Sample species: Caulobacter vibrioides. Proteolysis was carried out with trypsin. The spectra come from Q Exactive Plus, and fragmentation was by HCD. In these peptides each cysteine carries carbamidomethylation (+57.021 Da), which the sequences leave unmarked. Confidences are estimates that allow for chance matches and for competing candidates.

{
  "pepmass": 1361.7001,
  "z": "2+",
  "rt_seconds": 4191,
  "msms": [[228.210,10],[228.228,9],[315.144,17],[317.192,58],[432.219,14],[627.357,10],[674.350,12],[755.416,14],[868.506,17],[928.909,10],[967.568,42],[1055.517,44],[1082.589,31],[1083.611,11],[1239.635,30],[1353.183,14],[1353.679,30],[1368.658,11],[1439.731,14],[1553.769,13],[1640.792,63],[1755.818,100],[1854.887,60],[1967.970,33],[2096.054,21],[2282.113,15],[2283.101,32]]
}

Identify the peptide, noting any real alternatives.
- KIAQWQLVDSNAEALSFFELDAAR | firm

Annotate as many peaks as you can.
QW internal 315.14 | y3+ 317.19 | y4+ 432.22 | b5+ 627.36 | y6+ 674.35 | b6+ 755.42 | b7+ 868.51 | b8+ 967.57 | y9+ 1055.52 | b9+ 1082.59 | y11+ 1239.64 | prec-NH3++ 1353.18 | prec-NH3++ 13C 1353.68 | y12+ 1368.66 | y13+ 1439.73 | y14+ 1553.77 | y15+ 1640.79 | y16+ 1755.82 | y17+ 1854.89 | y18+ 1967.97 | y19+ 2096.05 | y20+ 2282.11 | y20+ 13C 2283.10

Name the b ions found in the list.
b5, b6, b7, b8 and b9.

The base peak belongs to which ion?
That's y16+ at m/z 1755.818, in other words the last 16 residues (DSNAEALSFFELDAAR), charge 1+.

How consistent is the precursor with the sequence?
Against the calculated m/z of 1361.6954, the error is +3.5 ppm.